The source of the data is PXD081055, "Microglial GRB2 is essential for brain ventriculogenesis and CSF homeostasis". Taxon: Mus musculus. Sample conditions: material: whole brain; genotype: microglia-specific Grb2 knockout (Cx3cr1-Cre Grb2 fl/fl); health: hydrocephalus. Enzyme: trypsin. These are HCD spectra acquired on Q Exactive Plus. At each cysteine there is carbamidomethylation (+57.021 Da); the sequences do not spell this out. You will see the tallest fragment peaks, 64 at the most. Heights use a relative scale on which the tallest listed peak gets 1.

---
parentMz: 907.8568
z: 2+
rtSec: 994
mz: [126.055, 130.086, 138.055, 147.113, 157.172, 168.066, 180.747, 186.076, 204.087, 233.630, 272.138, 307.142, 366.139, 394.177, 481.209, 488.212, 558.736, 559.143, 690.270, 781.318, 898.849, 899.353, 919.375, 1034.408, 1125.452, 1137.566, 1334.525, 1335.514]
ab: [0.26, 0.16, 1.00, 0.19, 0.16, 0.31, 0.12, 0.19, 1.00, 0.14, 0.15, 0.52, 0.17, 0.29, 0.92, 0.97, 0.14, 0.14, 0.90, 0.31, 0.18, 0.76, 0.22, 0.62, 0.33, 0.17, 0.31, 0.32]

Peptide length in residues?
Residues: 16.

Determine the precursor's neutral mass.
First m/z − 1.00728, then × 2: 1813.699 Da.

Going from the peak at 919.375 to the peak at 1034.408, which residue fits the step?
A residue mass of 115.027, that of aspartate (D), matches the observed gap of 115.033.

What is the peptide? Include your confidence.
RDTDSDTQDANDSSCK
Chance of being right: 99%

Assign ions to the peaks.
130.086 -> y1-NH3, 147.113 -> y1, 272.138 -> b2, 307.142 -> y2, 394.177 -> y3, 481.209 -> y4, 488.212 -> b4, 690.270 -> b6, 781.318 -> y7, 898.849 -> precursor-H2O²⁺, 899.353 -> precursor-NH3²⁺, 919.375 -> b8, 1034.408 -> b9, 1125.452 -> y10, 1334.525 -> b12